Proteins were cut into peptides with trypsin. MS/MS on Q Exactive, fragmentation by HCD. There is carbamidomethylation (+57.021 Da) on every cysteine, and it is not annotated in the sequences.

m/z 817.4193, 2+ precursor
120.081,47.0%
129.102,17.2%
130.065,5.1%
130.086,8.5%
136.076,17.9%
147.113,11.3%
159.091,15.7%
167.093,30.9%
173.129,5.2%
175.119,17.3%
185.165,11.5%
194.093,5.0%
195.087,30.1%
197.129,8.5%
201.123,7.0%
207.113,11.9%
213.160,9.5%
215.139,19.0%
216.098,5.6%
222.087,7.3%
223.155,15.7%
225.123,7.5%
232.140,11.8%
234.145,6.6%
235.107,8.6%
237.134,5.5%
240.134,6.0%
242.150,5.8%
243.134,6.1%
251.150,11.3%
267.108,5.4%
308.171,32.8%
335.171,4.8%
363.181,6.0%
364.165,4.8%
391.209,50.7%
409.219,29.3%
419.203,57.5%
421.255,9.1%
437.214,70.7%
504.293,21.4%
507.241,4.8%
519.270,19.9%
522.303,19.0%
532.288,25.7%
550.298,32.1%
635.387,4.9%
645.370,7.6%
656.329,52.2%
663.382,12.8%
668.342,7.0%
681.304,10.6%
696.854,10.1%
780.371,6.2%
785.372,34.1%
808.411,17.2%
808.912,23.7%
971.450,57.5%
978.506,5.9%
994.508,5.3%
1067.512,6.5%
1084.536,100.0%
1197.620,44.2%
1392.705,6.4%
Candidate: ELGHILWEHVGMGR - 99%
PTMs: none
Elemental formula: C73H112N22O19S
Calculated monoisotopic mass: 1632.8195 Da
Mass error: +2.8 ppm
Neutral mass: 1632.824 Da
Order taken from the database: E1-L2, G3-H4, V10-G11
Annotation: W immonium at 159.091; internal-GH-CO at 167.093; y(1) at 175.119; internal-GH at 195.087; a(2) at 215.139; internal-HI-CO at 223.155; b(2)-H2O at 225.123; y(2) at 232.140; internal-HV at 237.134; b(2) at 243.134; internal-HI at 251.150; internal-EH at 267.108; internal-LGH at 308.171; y(3) at 363.181; a(4) at 409.219; b(4)-H2O at 419.203; internal-LGHI at 421.255; b(4) at 437.214; y(5) at 519.270; a(5) at 522.303; b(5)-H2O at 532.288; b(5) at 550.298; a(6) at 635.387; b(6)-H2O at 645.370; y(6) at 656.329; b(6) at 663.382; y(7) at 785.372; precursor-H2O^2+ at 808.411; precursor-H2O^2+ iso1 at 808.912; y(8) at 971.450; b(8) at 978.506; y(9)-NH3 at 1067.512; y(9) at 1084.536; y(10) at 1197.620